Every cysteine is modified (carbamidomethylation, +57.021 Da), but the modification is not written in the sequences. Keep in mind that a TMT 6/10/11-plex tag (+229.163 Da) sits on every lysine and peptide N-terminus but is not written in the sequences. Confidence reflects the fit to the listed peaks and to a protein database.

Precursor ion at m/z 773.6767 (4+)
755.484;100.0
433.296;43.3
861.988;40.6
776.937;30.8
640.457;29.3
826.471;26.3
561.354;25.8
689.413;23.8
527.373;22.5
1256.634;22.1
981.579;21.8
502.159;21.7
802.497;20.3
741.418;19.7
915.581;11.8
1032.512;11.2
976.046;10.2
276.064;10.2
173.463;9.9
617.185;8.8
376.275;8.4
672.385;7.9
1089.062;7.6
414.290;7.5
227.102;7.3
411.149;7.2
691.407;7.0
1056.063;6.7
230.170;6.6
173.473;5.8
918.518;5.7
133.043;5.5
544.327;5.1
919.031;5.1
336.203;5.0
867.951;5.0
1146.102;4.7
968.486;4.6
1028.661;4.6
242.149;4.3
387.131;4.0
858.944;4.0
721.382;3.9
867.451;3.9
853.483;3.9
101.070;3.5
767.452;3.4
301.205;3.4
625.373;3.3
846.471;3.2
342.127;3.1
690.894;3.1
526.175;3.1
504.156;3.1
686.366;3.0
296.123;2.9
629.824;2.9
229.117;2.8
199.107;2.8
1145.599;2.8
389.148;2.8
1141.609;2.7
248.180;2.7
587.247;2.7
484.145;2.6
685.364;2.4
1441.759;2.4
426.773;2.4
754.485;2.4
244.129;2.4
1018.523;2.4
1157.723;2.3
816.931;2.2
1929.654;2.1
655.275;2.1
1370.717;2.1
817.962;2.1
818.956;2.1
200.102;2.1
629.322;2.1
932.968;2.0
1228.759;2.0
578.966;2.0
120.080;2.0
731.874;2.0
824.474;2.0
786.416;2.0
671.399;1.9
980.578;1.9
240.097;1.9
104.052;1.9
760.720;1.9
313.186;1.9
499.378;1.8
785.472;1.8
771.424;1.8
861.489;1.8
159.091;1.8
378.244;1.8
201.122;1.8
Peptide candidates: unassigned

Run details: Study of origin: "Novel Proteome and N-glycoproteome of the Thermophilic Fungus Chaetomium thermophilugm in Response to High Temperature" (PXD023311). The biological material was derived from Thermochaetoides thermophila. Mycelium ground in liquid nitrogen, phenol extraction, trypsin digestion, TMT-10plex labelling, high-pH reversed-phase fractionation; HILIC glycopeptide enrichment with PNGase F deglycosylation; nanoLC-MS/MS data-dependent acquisition on Orbitrap. The sample: strain: CGMCC 3.17990; material: mycelium; medium: CCM medium; time: 3 days growth; temperature: 30, 50 and 55 °C mixed in one TMT set; fraction: 16. The digest was prepared with trypsin. For these measurements the instrument was Q Exactive Plus and fragmentation was done by HCD.